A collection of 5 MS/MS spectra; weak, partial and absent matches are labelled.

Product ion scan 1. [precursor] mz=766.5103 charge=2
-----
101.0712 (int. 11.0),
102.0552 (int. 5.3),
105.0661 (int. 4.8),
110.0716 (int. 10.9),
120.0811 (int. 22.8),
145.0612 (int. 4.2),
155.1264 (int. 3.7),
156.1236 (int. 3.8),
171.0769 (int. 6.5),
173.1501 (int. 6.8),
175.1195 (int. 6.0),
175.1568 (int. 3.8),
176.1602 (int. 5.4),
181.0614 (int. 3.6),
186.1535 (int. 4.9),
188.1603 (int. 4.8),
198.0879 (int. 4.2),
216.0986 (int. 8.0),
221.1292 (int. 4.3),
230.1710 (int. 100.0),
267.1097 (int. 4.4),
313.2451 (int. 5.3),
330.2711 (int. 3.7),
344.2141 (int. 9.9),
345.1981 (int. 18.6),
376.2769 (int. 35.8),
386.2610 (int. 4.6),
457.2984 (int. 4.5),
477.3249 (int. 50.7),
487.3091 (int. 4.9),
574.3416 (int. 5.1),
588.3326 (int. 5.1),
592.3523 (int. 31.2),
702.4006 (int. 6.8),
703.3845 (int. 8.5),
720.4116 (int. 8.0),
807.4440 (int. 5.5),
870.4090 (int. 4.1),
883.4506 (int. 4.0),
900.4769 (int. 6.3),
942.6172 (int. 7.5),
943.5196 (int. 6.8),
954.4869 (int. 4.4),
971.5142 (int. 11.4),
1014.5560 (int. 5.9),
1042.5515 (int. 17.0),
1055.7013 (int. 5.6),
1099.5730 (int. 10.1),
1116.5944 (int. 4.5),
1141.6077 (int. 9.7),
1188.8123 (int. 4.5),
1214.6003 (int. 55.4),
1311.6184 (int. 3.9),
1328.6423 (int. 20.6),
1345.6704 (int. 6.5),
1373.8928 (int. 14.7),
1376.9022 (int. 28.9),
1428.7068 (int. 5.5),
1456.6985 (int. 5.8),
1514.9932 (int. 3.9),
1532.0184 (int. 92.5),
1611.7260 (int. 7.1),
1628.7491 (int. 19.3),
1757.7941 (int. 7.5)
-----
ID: (+229.16)-NIQK(+229.16)ITK(+229.16)
Confidence: 55%
Runners-up: (+229.16)-NLQK(+229.16)ITK(+229.16) [30%]
These differ only by I and L, which have the same mass.
Fragment assignments for the first candidate:
-----
101.0712 (int. 11.0) imm Q,
102.0552 (int. 5.3) ?,
105.0661 (int. 4.8) ?,
110.0716 (int. 10.9) ?,
120.0811 (int. 22.8) ?,
145.0612 (int. 4.2) ?,
155.1264 (int. 3.7) ?,
156.1236 (int. 3.8) ?,
171.0769 (int. 6.5) ?,
173.1501 (int. 6.8) ?,
175.1195 (int. 6.0) ?,
175.1568 (int. 3.8) ?,
176.1602 (int. 5.4) ?,
181.0614 (int. 3.6) ?,
186.1535 (int. 4.9) ?,
188.1603 (int. 4.8) ?,
198.0879 (int. 4.2) ?,
216.0986 (int. 8.0) ?,
221.1292 (int. 4.3) ?,
230.1710 (int. 100.0) whole tag,
267.1097 (int. 4.4) ?,
313.2451 (int. 5.3) ?,
330.2711 (int. 3.7) ?,
344.2141 (int. 9.9) b1,
345.1981 (int. 18.6) ?,
376.2769 (int. 35.8) y1,
386.2610 (int. 4.6) ?,
457.2984 (int. 4.5) b2,
477.3249 (int. 50.7) y2,
487.3091 (int. 4.9) ?,
574.3416 (int. 5.1) ?,
588.3326 (int. 5.1) ?,
592.3523 (int. 31.2) ?,
702.4006 (int. 6.8) ?,
703.3845 (int. 8.5) ?,
720.4116 (int. 8.0) ?,
807.4440 (int. 5.5) ?,
870.4090 (int. 4.1) ?,
883.4506 (int. 4.0) ?,
900.4769 (int. 6.3) ?,
942.6172 (int. 7.5) b4,
943.5196 (int. 6.8) ?,
954.4869 (int. 4.4) ?,
971.5142 (int. 11.4) ?,
1014.5560 (int. 5.9) ?,
1042.5515 (int. 17.0) ?,
1055.7013 (int. 5.6) b5,
1099.5730 (int. 10.1) ?,
1116.5944 (int. 4.5) ?,
1141.6077 (int. 9.7) ?,
1188.8123 (int. 4.5) y6,
1214.6003 (int. 55.4) ?,
1311.6184 (int. 3.9) ?,
1328.6423 (int. 20.6) ?,
1345.6704 (int. 6.5) ?,
1373.8928 (int. 14.7) ?,
1376.9022 (int. 28.9) ?,
1428.7068 (int. 5.5) ?,
1456.6985 (int. 5.8) ?,
1514.9932 (int. 3.9) ?,
1532.0184 (int. 92.5) p,
1611.7260 (int. 7.1) ?,
1628.7491 (int. 19.3) ?,
1757.7941 (int. 7.5) ?
-----

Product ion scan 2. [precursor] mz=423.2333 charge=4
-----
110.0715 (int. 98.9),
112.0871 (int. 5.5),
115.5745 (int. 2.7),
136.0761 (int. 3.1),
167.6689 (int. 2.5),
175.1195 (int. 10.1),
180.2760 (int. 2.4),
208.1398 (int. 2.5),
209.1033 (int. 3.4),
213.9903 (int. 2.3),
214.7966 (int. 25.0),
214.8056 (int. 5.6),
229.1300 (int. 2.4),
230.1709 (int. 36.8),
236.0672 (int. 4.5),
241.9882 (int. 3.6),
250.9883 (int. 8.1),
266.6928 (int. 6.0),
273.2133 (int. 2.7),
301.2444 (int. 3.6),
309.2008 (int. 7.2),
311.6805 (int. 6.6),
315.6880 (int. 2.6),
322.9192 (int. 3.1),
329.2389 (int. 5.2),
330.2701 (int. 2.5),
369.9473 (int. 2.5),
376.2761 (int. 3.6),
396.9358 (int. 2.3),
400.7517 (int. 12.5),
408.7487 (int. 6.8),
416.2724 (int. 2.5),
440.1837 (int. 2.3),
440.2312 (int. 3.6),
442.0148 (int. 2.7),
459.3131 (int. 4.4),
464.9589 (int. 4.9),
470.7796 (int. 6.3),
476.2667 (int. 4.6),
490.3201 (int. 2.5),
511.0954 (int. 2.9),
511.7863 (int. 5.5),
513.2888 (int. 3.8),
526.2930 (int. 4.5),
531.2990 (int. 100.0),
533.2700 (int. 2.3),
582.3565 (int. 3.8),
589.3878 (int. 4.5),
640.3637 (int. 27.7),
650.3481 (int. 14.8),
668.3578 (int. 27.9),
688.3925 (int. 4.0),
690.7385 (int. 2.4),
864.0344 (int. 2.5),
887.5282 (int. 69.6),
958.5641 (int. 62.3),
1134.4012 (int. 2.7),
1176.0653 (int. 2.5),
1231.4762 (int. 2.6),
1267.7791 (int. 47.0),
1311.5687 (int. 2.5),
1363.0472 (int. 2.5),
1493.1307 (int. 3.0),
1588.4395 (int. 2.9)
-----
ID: (+229.16)-VSDHASAM(+15.99)NK(+229.16)R
Confidence: 99%
Runners-up: nothing close
Calculated monoisotopic mass: 1688.9034 Da
Precursor error: +0.4 ppm
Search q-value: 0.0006
Fragment assignments:
-----
110.0715 (int. 98.9) imm H,
112.0871 (int. 5.5) imm R-17,
115.5745 (int. 2.7) ?,
136.0761 (int. 3.1) ?,
167.6689 (int. 2.5) ?,
175.1195 (int. 10.1) y1,
180.2760 (int. 2.4) ?,
208.1398 (int. 2.5) ?,
209.1033 (int. 3.4) ?,
213.9903 (int. 2.3) ?,
214.7966 (int. 25.0) ?,
214.8056 (int. 5.6) ?,
229.1300 (int. 2.4) ?,
230.1709 (int. 36.8) whole tag,
236.0672 (int. 4.5) ?,
241.9882 (int. 3.6) ?,
250.9883 (int. 8.1) ?,
266.6928 (int. 6.0) y2^2,
273.2133 (int. 2.7) ?,
301.2444 (int. 3.6) a1,
309.2008 (int. 7.2) ?,
311.6805 (int. 6.6) ?,
315.6880 (int. 2.6) ?,
322.9192 (int. 3.1) ?,
329.2389 (int. 5.2) b1,
330.2701 (int. 2.5) ?,
369.9473 (int. 2.5) ?,
376.2761 (int. 3.6) ?,
396.9358 (int. 2.3) ?,
400.7517 (int. 12.5) ?,
408.7487 (int. 6.8) ?,
416.2724 (int. 2.5) b2,
440.1837 (int. 2.3) ?,
440.2312 (int. 3.6) b7-18^2,
442.0148 (int. 2.7) ?,
459.3131 (int. 4.4) ?,
464.9589 (int. 4.9) ?,
470.7796 (int. 6.3) ?,
476.2667 (int. 4.6) y6^2,
490.3201 (int. 2.5) ?,
511.0954 (int. 2.9) ?,
511.7863 (int. 5.5) y7^2,
513.2888 (int. 3.8) b3-18,
526.2930 (int. 4.5) ?,
531.2990 (int. 100.0) b3,
533.2700 (int. 2.3) ?,
582.3565 (int. 3.8) ?,
589.3878 (int. 4.5) ?,
640.3637 (int. 27.7) a4,
650.3481 (int. 14.8) b4-18,
668.3578 (int. 27.9) b4,
688.3925 (int. 4.0) ?,
690.7385 (int. 2.4) ?,
864.0344 (int. 2.5) ?,
887.5282 (int. 69.6) y6-64,
958.5641 (int. 62.3) y7-64,
1134.4012 (int. 2.7) ?,
1176.0653 (int. 2.5) ?,
1231.4762 (int. 2.6) ?,
1267.7791 (int. 47.0) ?,
1311.5687 (int. 2.5) ?,
1363.0472 (int. 2.5) ?,
1493.1307 (int. 3.0) ?,
1588.4395 (int. 2.9) ?
-----

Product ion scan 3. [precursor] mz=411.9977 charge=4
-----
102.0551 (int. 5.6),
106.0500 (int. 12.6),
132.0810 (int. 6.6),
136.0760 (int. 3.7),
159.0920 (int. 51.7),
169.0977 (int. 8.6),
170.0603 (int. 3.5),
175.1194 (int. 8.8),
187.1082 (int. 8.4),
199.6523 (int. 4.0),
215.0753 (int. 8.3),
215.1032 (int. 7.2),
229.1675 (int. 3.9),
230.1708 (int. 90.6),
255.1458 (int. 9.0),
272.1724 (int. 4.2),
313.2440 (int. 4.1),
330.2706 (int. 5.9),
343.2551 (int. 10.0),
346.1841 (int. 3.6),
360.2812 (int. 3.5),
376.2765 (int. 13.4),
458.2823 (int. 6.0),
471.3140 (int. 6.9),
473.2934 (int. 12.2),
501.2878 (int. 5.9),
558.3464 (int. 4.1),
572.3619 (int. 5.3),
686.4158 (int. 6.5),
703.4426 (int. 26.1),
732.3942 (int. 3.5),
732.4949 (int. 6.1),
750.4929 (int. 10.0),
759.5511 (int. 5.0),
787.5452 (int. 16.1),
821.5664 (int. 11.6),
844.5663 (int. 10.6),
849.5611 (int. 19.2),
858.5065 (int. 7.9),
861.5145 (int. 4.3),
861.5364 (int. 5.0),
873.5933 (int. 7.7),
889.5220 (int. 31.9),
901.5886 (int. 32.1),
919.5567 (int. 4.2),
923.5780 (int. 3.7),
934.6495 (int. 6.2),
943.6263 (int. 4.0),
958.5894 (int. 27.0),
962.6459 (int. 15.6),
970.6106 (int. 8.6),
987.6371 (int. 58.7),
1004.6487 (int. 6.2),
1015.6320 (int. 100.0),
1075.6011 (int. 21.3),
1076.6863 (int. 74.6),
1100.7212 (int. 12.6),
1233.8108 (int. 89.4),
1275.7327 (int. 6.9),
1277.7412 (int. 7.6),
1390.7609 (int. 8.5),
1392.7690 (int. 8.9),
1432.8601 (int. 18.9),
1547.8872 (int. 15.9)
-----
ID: (+229.16)-LQSEPESIRK(+229.16)
Confidence: 90%
Runners-up: nothing close
Calculated monoisotopic mass: 1643.9612 Da
Precursor error: +0.3 ppm
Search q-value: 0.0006
Fragment assignments:
-----
102.0551 (int. 5.6) imm E,
106.0500 (int. 12.6) ?,
132.0810 (int. 6.6) ?,
136.0760 (int. 3.7) ?,
159.0920 (int. 51.7) ?,
169.0977 (int. 8.6) ?,
170.0603 (int. 3.5) ?,
175.1194 (int. 8.8) ?,
187.1082 (int. 8.4) ?,
199.6523 (int. 4.0) ?,
215.0753 (int. 8.3) ?,
215.1032 (int. 7.2) ?,
229.1675 (int. 3.9) ?,
230.1708 (int. 90.6) whole tag,
255.1458 (int. 9.0) ?,
272.1724 (int. 4.2) ?,
313.2440 (int. 4.1) ?,
330.2706 (int. 5.9) ?,
343.2551 (int. 10.0) b1,
346.1841 (int. 3.6) ?,
360.2812 (int. 3.5) ?,
376.2765 (int. 13.4) y1,
458.2823 (int. 6.0) ?,
471.3140 (int. 6.9) b2,
473.2934 (int. 12.2) ?,
501.2878 (int. 5.9) ?,
558.3464 (int. 4.1) b3,
572.3619 (int. 5.3) ?,
686.4158 (int. 6.5) ?,
703.4426 (int. 26.1) ?,
732.3942 (int. 3.5) ?,
732.4949 (int. 6.1) y4,
750.4929 (int. 10.0) ?,
759.5511 (int. 5.0) ?,
787.5452 (int. 16.1) ?,
821.5664 (int. 11.6) ?,
844.5663 (int. 10.6) ?,
849.5611 (int. 19.2) ?,
858.5065 (int. 7.9) ?,
861.5145 (int. 4.3) ?,
861.5364 (int. 5.0) y5,
873.5933 (int. 7.7) ?,
889.5220 (int. 31.9) ?,
901.5886 (int. 32.1) ?,
919.5567 (int. 4.2) ?,
923.5780 (int. 3.7) ?,
934.6495 (int. 6.2) ?,
943.6263 (int. 4.0) ?,
958.5894 (int. 27.0) y6,
962.6459 (int. 15.6) ?,
970.6106 (int. 8.6) ?,
987.6371 (int. 58.7) ?,
1004.6487 (int. 6.2) ?,
1015.6320 (int. 100.0) ?,
1075.6011 (int. 21.3) ?,
1076.6863 (int. 74.6) ?,
1100.7212 (int. 12.6) ?,
1233.8108 (int. 89.4) ?,
1275.7327 (int. 6.9) ?,
1277.7412 (int. 7.6) ?,
1390.7609 (int. 8.5) ?,
1392.7690 (int. 8.9) ?,
1432.8601 (int. 18.9) ?,
1547.8872 (int. 15.9) ?
-----

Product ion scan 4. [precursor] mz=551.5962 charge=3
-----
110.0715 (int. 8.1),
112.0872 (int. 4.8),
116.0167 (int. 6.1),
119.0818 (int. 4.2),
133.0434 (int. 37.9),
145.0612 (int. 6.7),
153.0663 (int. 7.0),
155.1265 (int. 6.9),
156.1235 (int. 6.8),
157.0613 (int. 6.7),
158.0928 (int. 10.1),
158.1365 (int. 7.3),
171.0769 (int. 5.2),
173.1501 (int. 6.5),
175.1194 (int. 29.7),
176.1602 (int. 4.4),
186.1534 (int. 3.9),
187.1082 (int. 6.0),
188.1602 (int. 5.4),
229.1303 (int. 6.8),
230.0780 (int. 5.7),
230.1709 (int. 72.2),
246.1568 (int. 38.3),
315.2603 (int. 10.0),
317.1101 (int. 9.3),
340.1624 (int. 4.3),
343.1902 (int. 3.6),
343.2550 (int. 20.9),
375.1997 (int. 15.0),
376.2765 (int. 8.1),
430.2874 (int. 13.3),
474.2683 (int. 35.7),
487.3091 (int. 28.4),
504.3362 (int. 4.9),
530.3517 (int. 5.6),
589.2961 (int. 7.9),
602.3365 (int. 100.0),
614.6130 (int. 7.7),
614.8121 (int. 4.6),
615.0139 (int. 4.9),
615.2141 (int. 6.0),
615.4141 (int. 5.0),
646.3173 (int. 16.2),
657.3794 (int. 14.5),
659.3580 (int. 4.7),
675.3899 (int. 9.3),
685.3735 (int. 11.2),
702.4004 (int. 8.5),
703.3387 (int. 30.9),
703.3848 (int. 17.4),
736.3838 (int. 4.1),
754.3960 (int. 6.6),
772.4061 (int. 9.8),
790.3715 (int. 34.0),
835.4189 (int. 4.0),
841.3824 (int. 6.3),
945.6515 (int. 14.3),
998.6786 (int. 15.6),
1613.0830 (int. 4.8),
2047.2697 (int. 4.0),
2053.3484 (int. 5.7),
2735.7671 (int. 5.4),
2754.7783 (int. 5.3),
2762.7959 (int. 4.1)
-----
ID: (+229.16)-ISGDTC(+57.02)SGGDVEAR
Confidence: 99%
Runners-up: nothing close
Calculated monoisotopic mass: 1651.7675 Da
Precursor error: -0.4 ppm
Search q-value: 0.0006
Fragment assignments:
-----
110.0715 (int. 8.1) ?,
112.0872 (int. 4.8) imm R-17,
116.0167 (int. 6.1) ?,
119.0818 (int. 4.2) ?,
133.0434 (int. 37.9) imm C(cam),
145.0612 (int. 6.7) int SG,
153.0663 (int. 7.0) ?,
155.1265 (int. 6.9) ?,
156.1235 (int. 6.8) ?,
157.0613 (int. 6.7) ?,
158.0928 (int. 10.1) y1-17,
158.1365 (int. 7.3) ?,
171.0769 (int. 5.2) ?,
173.1501 (int. 6.5) ?,
175.1194 (int. 29.7) y1,
176.1602 (int. 4.4) ?,
186.1534 (int. 3.9) ?,
187.1082 (int. 6.0) ?,
188.1602 (int. 5.4) ?,
229.1303 (int. 6.8) y2-17,
230.0780 (int. 5.7) int GGD,
230.1709 (int. 72.2) whole tag,
246.1568 (int. 38.3) y2,
315.2603 (int. 10.0) a1,
317.1101 (int. 9.3) int SGGD,
340.1624 (int. 4.3) ?,
343.1902 (int. 3.6) ?,
343.2550 (int. 20.9) b1,
375.1997 (int. 15.0) y3,
376.2765 (int. 8.1) ?,
430.2874 (int. 13.3) b2,
474.2683 (int. 35.7) y4,
487.3091 (int. 28.4) b3,
504.3362 (int. 4.9) ?,
530.3517 (int. 5.6) ?,
589.2961 (int. 7.9) y5,
602.3365 (int. 100.0) b4,
614.6130 (int. 7.7) ?,
614.8121 (int. 4.6) ?,
615.0139 (int. 4.9) ?,
615.2141 (int. 6.0) ?,
615.4141 (int. 5.0) ?,
646.3173 (int. 16.2) y6,
657.3794 (int. 14.5) ?,
659.3580 (int. 4.7) ?,
675.3899 (int. 9.3) a5,
685.3735 (int. 11.2) b5-18,
702.4004 (int. 8.5) ?,
703.3387 (int. 30.9) y7,
703.3848 (int. 17.4) b5,
736.3838 (int. 4.1) ?,
754.3960 (int. 6.6) ?,
772.4061 (int. 9.8) ?,
790.3715 (int. 34.0) y8,
835.4189 (int. 4.0) ?,
841.3824 (int. 6.3) ?,
945.6515 (int. 14.3) ?,
998.6786 (int. 15.6) ?,
1613.0830 (int. 4.8) ?,
2047.2697 (int. 4.0) ?,
2053.3484 (int. 5.7) ?,
2735.7671 (int. 5.4) ?,
2754.7783 (int. 5.3) ?,
2762.7959 (int. 4.1) ?
-----

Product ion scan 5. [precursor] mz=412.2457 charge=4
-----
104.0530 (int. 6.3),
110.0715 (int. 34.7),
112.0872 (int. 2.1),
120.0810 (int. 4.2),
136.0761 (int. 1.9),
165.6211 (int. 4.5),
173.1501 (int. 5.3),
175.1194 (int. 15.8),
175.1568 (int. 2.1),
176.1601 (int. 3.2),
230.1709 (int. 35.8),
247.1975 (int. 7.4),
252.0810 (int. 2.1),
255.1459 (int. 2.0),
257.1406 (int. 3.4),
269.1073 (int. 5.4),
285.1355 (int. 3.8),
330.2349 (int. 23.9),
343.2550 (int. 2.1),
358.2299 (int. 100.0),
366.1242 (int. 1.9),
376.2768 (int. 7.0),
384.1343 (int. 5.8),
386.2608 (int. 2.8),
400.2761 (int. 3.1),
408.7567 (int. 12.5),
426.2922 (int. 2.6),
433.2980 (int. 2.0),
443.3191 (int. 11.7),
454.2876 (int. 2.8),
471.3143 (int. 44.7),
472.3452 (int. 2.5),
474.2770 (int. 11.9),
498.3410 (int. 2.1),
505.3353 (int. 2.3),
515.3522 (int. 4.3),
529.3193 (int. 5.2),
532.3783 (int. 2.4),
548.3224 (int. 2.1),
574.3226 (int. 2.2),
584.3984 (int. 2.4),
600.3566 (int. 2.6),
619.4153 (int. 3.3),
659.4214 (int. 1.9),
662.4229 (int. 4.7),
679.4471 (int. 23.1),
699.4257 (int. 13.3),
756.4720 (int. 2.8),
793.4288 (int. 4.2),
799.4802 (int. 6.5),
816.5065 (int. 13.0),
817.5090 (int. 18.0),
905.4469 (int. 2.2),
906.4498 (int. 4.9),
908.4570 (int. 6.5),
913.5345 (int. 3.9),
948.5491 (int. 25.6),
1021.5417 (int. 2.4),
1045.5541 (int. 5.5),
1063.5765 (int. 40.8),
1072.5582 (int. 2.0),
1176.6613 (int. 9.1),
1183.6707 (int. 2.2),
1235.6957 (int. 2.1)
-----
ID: (+229.16)-QLLDMHFK(+229.16)R
Confidence: 99%
Runners-up: nothing close
Calculated monoisotopic mass: 1644.9540 Da
Precursor error: -0.2 ppm
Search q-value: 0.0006
Fragment assignments:
-----
104.0530 (int. 6.3) imm M,
110.0715 (int. 34.7) imm H,
112.0872 (int. 2.1) imm R-17,
120.0810 (int. 4.2) imm F,
136.0761 (int. 1.9) ?,
165.6211 (int. 4.5) ?,
173.1501 (int. 5.3) ?,
175.1194 (int. 15.8) y1,
175.1568 (int. 2.1) ?,
176.1601 (int. 3.2) ?,
230.1709 (int. 35.8) whole tag,
247.1975 (int. 7.4) ?,
252.0810 (int. 2.1) ?,
255.1459 (int. 2.0) ?,
257.1406 (int. 3.4) int HF-28,
269.1073 (int. 5.4) int MH,
285.1355 (int. 3.8) int HF,
330.2349 (int. 23.9) a1,
343.2550 (int. 2.1) ?,
358.2299 (int. 100.0) b1,
366.1242 (int. 1.9) ?,
376.2768 (int. 7.0) ?,
384.1343 (int. 5.8) int DMH,
386.2608 (int. 2.8) ?,
400.2761 (int. 3.1) ?,
408.7567 (int. 12.5) y4^2,
426.2922 (int. 2.6) ?,
433.2980 (int. 2.0) ?,
443.3191 (int. 11.7) a2,
454.2876 (int. 2.8) b2-17,
471.3143 (int. 44.7) b2,
472.3452 (int. 2.5) ?,
474.2770 (int. 11.9) y5^2,
498.3410 (int. 2.1) ?,
505.3353 (int. 2.3) int FK(+229.16),
515.3522 (int. 4.3) y2-17,
529.3193 (int. 5.2) ?,
532.3783 (int. 2.4) y2,
548.3224 (int. 2.1) ?,
574.3226 (int. 2.2) ?,
584.3984 (int. 2.4) b3,
600.3566 (int. 2.6) ?,
619.4153 (int. 3.3) ?,
659.4214 (int. 1.9) ?,
662.4229 (int. 4.7) y3-17,
679.4471 (int. 23.1) y3,
699.4257 (int. 13.3) b4,
756.4720 (int. 2.8) ?,
793.4288 (int. 4.2) ?,
799.4802 (int. 6.5) y4-17,
816.5065 (int. 13.0) y4,
817.5090 (int. 18.0) ?,
905.4469 (int. 2.2) ?,
906.4498 (int. 4.9) ?,
908.4570 (int. 6.5) ?,
913.5345 (int. 3.9) ?,
948.5491 (int. 25.6) ?,
1021.5417 (int. 2.4) ?,
1045.5541 (int. 5.5) y6-17,
1063.5765 (int. 40.8) ?,
1072.5582 (int. 2.0) ?,
1176.6613 (int. 9.1) ?,
1183.6707 (int. 2.2) ?,
1235.6957 (int. 2.1) ?
-----

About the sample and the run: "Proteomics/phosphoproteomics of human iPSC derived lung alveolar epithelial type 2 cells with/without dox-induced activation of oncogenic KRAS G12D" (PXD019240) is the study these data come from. Taxon: Homo sapiens. The peptides come from proteins digested with trypsin. Measured on Q Exactive HF-X. The software merged each recognised isotope cluster into one peak at charge 1.